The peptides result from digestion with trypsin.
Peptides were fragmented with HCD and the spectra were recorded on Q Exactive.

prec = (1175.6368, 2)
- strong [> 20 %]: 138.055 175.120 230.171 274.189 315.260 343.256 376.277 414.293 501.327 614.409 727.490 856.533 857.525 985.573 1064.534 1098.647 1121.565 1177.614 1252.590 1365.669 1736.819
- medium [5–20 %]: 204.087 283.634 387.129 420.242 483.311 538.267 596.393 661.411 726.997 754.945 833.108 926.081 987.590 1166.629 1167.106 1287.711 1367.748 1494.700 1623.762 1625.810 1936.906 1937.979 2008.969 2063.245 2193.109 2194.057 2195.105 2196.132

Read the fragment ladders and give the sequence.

The precursor sits at m/z 1175.6368 with charge 2+, so the neutral mass is 2349.259 Da.

Take water plus a proton (19.018) as the start and read the y series from the C-terminus:
y1 175.120: +156.102 = R
y2 274.189: +99.069 = V
y 1064.534: +790.345 = a gap, not read here
y 1121.565: +57.031 = G
y 1252.590: +131.025 = M
y 1365.669: +113.079 = L/I
y 1494.700: +129.031 = E
y 1623.762: +129.062 = E
Subtracting the last y ion from MH+: 726.50 = a gap, not read here

b ladder (N-terminus first), start = proton (1.007):
b1 343.256: +342.249 = L/I with the terminal +229.16
b2 414.293: +71.037 = A
b3 501.327: +87.034 = S
b4 614.409: +113.082 = L/I
b5 727.490: +113.081 = L/I
b6 856.533: +129.043 = E
b7 985.573: +129.040 = E
b8 1098.647: +113.074 = L/I

Result: [+229.1629]-LASLLEELMG[gap 790.345]VR, incomplete where a mass is shown. L = Leu or Ile.

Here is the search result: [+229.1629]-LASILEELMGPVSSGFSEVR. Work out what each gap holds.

Gap 790.345 -> PVSSGFSE (790.350)
Calculated mass 2349.245 Da; observed 2349.259 Da.

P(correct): 99%
Identified fragments: {"175.120": "y1", "230.171": "intact tag", "274.189": "y2", "315.260": "a1", "343.256": "b1", "414.293": "b2", "483.311": "b3-H2O", "501.327": "b3", "596.393": "b4-H2O", "614.409": "b4", "727.490": "b5", "856.533": "b6", "985.573": "b7", "1064.534": "y10", "1098.647": "b8", "1121.565": "y11", "1166.629": "prec-H2O^2+", "1167.106": "prec-NH3^2+", "1252.590": "y12", "1365.669": "y13", "1494.700": "y14", "1623.762": "y15", "1736.819": "y16"}